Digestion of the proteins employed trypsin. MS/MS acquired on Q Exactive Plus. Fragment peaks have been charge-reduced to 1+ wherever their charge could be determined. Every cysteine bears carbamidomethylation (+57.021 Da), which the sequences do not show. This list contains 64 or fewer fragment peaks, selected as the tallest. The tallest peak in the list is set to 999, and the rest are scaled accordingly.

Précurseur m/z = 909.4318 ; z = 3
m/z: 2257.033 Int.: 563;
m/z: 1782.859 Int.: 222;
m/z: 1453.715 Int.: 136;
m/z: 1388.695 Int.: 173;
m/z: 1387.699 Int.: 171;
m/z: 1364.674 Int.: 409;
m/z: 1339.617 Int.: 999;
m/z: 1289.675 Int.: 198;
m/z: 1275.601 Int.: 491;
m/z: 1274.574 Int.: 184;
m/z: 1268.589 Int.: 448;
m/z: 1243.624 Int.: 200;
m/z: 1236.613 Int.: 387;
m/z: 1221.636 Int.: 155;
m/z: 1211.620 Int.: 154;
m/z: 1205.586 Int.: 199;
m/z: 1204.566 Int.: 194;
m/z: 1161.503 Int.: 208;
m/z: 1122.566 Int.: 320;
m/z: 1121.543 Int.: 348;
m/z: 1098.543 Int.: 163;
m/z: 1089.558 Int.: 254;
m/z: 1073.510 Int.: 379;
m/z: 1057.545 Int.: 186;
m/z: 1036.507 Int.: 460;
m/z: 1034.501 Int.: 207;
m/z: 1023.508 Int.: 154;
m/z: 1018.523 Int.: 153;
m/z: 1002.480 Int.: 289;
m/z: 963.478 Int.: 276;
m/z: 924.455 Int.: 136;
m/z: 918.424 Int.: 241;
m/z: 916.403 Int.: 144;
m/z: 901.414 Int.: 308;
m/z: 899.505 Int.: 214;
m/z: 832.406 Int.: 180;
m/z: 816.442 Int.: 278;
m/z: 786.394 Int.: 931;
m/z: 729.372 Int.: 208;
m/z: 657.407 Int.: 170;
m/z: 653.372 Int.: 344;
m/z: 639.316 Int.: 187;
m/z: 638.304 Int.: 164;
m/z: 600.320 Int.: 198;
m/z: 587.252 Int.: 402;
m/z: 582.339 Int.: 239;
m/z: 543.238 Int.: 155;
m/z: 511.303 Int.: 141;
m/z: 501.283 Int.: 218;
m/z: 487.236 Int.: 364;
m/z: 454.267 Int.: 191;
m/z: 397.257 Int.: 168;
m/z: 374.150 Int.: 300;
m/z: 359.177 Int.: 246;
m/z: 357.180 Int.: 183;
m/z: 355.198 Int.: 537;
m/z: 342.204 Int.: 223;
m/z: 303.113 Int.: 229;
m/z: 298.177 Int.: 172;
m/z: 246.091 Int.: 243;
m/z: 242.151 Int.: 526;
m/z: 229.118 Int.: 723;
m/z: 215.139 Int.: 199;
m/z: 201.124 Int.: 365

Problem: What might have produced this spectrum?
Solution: LDIQFDNVEEAIAM[Oxidation]SAM[Oxidation]YAANHLK, probability 0.99

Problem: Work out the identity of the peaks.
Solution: 1339.617 is y12, 229.118 is b2, 2257.033 is y20, 1268.589 is y11, 201.124 is a2, 1121.543 is y10, 653.372 is y6, 816.442 is y7, 963.478 is y8, 582.339 is y5, 342.204 is b3, 1034.501 is y9, 1057.545 is y10-CH4SO, 1274.574 is b11, 357.180 is internal DIQ, 1388.695 is y13-CH4SO, 1387.699 is b12, 397.257 is y3, 511.303 is y4

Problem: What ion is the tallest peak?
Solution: The signal at m/z 1339.617 is annotated y12: the last 12 residues (AMSAMYAANHLK), charge 1+.